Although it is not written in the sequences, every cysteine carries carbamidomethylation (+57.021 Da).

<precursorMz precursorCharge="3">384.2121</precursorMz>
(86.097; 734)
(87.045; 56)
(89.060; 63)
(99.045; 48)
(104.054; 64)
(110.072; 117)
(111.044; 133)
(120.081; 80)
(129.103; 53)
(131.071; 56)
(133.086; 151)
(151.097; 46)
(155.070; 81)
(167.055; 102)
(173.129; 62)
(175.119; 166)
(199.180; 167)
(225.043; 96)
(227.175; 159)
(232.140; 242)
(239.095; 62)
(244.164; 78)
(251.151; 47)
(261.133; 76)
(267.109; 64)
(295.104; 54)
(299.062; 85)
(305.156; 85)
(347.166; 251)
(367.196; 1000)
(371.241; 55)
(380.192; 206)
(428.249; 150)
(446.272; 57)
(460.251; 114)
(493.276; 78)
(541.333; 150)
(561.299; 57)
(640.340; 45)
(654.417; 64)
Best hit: LEHLPTLDGR
Certainty: 99%
Formula: C50H83N15O16
Theoretical neutral mass: 1149.6142 Da
Mass error: +0.2 ppm
Bonds covered: 7 of 9
Measured neutral mass: 1149.614 Da
Fragment assignments:
- imm L/I, 86.097
- imm H, 110.072
- y1, 175.119
- y2, 232.140
- y3, 347.166
- b3, 380.192
- y4, 460.251
- b4, 493.276
- y5, 561.299
- y6-H2O, 640.340

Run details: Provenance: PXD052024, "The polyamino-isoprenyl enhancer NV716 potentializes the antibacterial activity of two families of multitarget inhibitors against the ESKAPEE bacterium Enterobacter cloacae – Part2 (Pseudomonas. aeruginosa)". organism=Pseudomonas aeruginosa BWHPSA046. Conditions of this sample: strain: PAO1; material: total cell lysate; extract: streptavidin enrichment of desthiobiotin-clicked proteins. Cleavage enzyme: trypsin. MS instrument: Q Exactive Plus. These are deconvoluted peaks, so an ion of higher charge, the precursor included, can appear at its 1+ m/z.